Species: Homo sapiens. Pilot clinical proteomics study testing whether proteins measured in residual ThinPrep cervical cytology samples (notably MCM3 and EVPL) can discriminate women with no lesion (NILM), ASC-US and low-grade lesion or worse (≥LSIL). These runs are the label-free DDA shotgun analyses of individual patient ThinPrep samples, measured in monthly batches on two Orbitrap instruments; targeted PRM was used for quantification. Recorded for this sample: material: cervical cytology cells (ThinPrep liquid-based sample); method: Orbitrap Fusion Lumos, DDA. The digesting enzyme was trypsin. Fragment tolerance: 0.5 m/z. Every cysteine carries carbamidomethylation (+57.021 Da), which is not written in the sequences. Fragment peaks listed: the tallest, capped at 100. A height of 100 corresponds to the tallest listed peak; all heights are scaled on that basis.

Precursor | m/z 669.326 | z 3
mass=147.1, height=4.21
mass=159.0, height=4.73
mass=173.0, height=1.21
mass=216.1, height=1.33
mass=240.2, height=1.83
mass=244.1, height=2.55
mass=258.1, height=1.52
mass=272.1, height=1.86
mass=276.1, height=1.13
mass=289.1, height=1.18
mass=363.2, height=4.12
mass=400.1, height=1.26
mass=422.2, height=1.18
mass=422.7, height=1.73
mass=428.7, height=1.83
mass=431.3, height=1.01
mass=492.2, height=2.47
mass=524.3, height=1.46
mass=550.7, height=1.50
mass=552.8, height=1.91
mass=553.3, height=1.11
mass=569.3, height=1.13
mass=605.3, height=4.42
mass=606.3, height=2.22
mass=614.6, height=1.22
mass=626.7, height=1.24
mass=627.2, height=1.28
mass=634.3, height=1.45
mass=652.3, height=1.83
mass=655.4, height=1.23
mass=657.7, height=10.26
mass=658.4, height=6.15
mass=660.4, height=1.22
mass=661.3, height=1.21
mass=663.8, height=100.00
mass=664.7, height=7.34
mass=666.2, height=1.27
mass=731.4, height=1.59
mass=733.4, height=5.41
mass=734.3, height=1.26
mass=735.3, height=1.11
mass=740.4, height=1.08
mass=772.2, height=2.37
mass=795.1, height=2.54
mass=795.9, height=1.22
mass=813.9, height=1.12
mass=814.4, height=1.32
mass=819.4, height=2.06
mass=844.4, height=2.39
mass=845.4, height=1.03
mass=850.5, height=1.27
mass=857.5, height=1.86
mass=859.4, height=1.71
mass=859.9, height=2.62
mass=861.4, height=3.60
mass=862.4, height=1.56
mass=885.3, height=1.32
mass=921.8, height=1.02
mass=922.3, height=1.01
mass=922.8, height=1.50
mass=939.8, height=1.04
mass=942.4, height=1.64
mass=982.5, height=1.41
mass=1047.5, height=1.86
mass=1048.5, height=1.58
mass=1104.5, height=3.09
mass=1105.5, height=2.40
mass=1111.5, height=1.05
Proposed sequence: QCEKENLGWQKLESEK (confident)
Elemental formula: C85H136N24O30S
Monoisotopic mass: 2004.9575 Da
Explained intensity: 24%
Observed mass: 2004.956 Da
Assignments: 657.7 [y11-17^2 or y11-18^2], 733.4 [y6], 159.0 [imm. W], 605.3 [y5], 147.1 [y1], 363.2 [y3], 861.4 [y7], 1104.5 [y9], 795.1 [y13^2], 492.2 [y4], 1105.5 [y9 M+1], 844.4 [y7-17], 772.2 [b6-17], 606.3 [y5 M+1], 862.4 [y7 M+1], 734.3 [y6 M+1], 845.4 [y7-17 M+1]